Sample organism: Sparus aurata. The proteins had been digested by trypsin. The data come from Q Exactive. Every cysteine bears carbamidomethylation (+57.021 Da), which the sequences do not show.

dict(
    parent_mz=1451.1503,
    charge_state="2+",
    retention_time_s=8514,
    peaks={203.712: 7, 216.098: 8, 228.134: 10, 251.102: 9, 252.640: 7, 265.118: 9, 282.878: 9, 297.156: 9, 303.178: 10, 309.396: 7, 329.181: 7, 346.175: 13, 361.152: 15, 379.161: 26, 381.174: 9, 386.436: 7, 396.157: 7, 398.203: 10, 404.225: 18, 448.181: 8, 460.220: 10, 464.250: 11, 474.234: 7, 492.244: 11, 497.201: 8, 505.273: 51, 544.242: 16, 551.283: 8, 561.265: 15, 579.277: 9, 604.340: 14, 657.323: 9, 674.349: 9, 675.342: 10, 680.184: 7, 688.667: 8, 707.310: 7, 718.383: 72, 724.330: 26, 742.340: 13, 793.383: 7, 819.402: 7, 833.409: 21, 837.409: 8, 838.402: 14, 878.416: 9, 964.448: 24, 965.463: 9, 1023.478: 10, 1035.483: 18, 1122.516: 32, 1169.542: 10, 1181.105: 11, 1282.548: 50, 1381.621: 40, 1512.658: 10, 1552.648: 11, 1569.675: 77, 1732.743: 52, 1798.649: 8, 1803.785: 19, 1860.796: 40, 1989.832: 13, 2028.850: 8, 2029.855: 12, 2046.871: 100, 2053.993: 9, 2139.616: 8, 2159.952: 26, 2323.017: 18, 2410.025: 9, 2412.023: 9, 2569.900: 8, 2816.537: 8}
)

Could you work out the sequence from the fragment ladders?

The 2+ precursor ion, m/z 1451.1503, has neutral mass 2900.286 Da.

y ladder, starting at 19.018 for water plus a proton, read from the C-terminus:
y2 303.178: +284.160 = a gap consistent with Q + R
y3 404.225: +101.047 = T
y4 505.273: +101.048 = T
y5 604.340: +99.067 = V
y6 718.383: +114.043 = N
y7 833.409: +115.026 = D
y8 964.448: +131.039 = M
y9 1035.483: +71.035 = A
y10 1122.516: +87.033 = S
y11 1282.548: +160.032 = C(+57.02)
y12 1381.621: +99.073 = V
y13 1512.658: +131.037 = M
y14 1569.675: +57.017 = G
y15 1732.743: +163.068 = Y
y16 1803.785: +71.042 = A
y17 1860.796: +57.011 = G
y18 1989.832: +129.036 = E
y19 2046.871: +57.039 = G
y20 2159.952: +113.081 = L/I
y21 2323.017: +163.065 = Y
Beyond the last y ion, up to the whole peptide (MH+): 578.28 = a stretch that the mass alone does not identify

b ions, from the N-terminus, starting at a proton (1.007):
b2 265.118: +264.111 = a gap consistent with T + Y
b3 379.161: +114.043 = N
b4 492.244: +113.083 = L/I
b5 579.277: +87.033 = S
b6 742.340: +163.063 = Y
b? 1169.542: +427.202 = a stretch that the mass alone does not identify

These steps get as far as [264.111]NLSYLGEGAYGMVCSAMDNVTT[284.160], leaving the gaps open. Mass does not tell L from I, so L stands for either.

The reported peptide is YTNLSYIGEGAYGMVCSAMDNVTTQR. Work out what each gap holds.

- YT: calculated 264.111, observed 264.111
- QR: calculated 284.160, observed 284.160
The peptide's calculated mass is 2900.278 Da.

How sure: 0.99
Identified fragments: 2046.87 y19+, 1569.68 y14+, 718.38 y6+, 1732.74 y15+, 505.27 y4+, 1282.55 y11+, 1381.62 y12+, 1860.80 y17+, 1122.52 y10+, 2159.95 y20+, 724.33 b6-H2O+, 379.16 b3+, 964.45 y8+, 833.41 y7+, 1803.79 y16+, 2323.02 y21+, 404.23 y3+, 1035.48 y9+, 561.27 b5-H2O+, 361.15 b3-H2O+, 604.34 y5+, 838.40 b7-NH3+, 1989.83 y18+, 742.34 b6+, 2029.86 y19-NH3+, 492.24 b4+, 1552.65 y14-NH3+, 464.25 a4+, 303.18 y2+, 1169.54 b11+, 1023.48 b9-H2O+, 1512.66 y13+, 228.13 int NL, 265.12 b2+, 579.28 b5+, 2410.03 y22+, 251.10 int SY, 216.10 int TN, 837.41 b7-H2O+, 2028.85 y19-H2O+, 551.28 a5+, 474.23 b4-H2O+, 329.18 int TNL